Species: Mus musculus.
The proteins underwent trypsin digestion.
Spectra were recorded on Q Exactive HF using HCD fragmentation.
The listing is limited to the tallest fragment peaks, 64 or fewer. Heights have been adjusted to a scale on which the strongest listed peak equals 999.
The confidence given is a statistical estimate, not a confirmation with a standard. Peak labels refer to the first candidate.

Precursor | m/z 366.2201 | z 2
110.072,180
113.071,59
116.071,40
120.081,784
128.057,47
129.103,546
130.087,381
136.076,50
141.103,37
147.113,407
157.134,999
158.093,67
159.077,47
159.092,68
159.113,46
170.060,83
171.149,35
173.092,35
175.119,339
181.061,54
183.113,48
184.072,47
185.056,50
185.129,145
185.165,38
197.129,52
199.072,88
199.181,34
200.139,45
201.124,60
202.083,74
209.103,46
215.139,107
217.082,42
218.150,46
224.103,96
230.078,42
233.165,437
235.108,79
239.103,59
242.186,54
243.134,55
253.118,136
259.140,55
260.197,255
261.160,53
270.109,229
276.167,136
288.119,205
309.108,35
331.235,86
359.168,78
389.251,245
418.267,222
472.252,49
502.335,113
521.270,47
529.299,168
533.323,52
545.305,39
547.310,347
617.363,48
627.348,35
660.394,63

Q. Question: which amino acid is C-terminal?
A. Lysine, symbol K.

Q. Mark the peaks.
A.
- 147.113: y1 +K
- 260.197: y2 +L
- 331.235: y3 +A
- 418.267: y4 +S
- 547.310: y5 +E
- 660.394: y6 +L
- 185.129: b2 +AL
- 129.103: y1-H2O
- 130.087: y1-NH3
- 242.186: y2-H2O
- 201.124: y4-NH3^2
- 529.299: y5-H2O
- 157.134: a2
- 270.109: int ESA-H2O
- 288.119: int ESA

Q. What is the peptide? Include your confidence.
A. ALESALK [99%]

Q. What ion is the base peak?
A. Peak at m/z 157.134, assigned a2: the first 2 residues (AL), charge 1+, minus CO.

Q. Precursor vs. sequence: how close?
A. Taking 366.2185 as the calculated m/z, the error equals +4.3 ppm.

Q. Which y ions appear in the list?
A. y1, y2, y3, y4, y5 and y6.